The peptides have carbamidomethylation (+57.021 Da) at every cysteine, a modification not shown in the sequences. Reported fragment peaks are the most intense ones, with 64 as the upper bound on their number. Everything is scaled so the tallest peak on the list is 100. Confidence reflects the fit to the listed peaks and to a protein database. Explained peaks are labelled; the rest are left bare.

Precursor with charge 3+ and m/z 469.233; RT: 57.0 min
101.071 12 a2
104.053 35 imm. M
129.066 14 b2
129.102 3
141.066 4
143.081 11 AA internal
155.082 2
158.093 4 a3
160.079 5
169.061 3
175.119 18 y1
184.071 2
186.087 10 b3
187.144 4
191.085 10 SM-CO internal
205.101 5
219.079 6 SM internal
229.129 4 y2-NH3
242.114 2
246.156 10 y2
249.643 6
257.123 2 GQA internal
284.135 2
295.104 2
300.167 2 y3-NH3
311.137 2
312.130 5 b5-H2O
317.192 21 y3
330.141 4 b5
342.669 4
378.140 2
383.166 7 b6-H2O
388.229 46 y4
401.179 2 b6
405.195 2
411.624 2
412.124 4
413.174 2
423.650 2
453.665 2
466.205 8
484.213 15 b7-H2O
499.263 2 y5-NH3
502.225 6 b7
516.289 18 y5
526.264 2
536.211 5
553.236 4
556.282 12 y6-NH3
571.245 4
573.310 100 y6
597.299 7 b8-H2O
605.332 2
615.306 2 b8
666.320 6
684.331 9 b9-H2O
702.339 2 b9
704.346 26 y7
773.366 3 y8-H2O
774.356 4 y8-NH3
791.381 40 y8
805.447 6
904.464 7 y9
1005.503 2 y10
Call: AGGGSATLSMGQAAAR (firm)
Matched intensity: 83%; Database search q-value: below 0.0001; Protein: Malate dehydrogenase (mdh, P61891); Order not fixed by the main ion series: A1-G2, G4-S5

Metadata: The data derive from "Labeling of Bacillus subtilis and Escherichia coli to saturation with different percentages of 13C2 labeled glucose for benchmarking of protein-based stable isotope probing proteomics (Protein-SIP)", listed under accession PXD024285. The study's record names Escherichia coli and Bacillus subtilis subsp. subtilis 6051-HGW. Experimental condition: strain: K12; material: cells; medium: M9 minimal medium with glucose; treatment: glucose-2-13C labeling; dose: 0% 13C2 glucose (natural abundance). Peptides were generated by digestion with trypsin. For these measurements the instrument was Q Exactive Plus and fragmentation was done by HCD.